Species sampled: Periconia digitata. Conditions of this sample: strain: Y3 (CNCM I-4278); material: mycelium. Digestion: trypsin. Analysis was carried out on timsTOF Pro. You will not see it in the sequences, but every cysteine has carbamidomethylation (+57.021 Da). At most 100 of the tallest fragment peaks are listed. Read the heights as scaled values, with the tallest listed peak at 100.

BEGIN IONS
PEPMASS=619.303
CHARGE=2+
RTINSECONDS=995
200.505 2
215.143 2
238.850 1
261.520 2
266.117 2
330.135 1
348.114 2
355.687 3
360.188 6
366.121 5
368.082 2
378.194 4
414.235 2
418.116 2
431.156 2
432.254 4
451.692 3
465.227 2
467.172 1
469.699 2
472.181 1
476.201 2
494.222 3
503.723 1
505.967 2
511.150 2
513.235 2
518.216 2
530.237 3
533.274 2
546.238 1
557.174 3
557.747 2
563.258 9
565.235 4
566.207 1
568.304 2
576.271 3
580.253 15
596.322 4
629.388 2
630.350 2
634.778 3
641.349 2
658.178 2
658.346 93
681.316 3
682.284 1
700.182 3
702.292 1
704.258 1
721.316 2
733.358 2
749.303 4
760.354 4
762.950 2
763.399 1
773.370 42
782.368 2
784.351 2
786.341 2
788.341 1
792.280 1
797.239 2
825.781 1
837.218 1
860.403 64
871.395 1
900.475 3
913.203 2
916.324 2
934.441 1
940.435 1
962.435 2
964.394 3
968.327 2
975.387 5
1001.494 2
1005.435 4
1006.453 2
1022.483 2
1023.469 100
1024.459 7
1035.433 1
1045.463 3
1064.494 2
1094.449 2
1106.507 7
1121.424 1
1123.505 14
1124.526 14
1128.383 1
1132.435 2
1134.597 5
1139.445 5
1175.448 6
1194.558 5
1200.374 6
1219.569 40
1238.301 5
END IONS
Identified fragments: b2 at 215.143; b3-H2O at 360.188; b3 at 378.194; y4-H2O at 414.235; y4 at 432.254; b4 at 465.227; internal TYSD at 467.172; y9-NH3^2 at 503.723; b5 at 580.253; y6 at 658.346; y7 at 773.370; b7-H2O at 788.341; y8 at 860.403; a9 at 934.441; b9 at 962.435; y9-H2O at 1005.435; y9-NH3 at 1006.453; y9 at 1023.469; b10-H2O at 1045.463; y10-H2O at 1106.507; y10 at 1124.526
What it could be: {"ITYSDPEGVTR": "near certain"}
Chemical formula: C53H84N14O20 | Explained intensity: 60% | Cleavages seen: 7 of 10 | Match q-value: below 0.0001 | Source protein: Nudix hydrolase domain-containing protein (PDIGIT_LOCUS10423, A0A9W4XX93) | Stretches of unproven order: P6-E7, G8-V9, T10-R11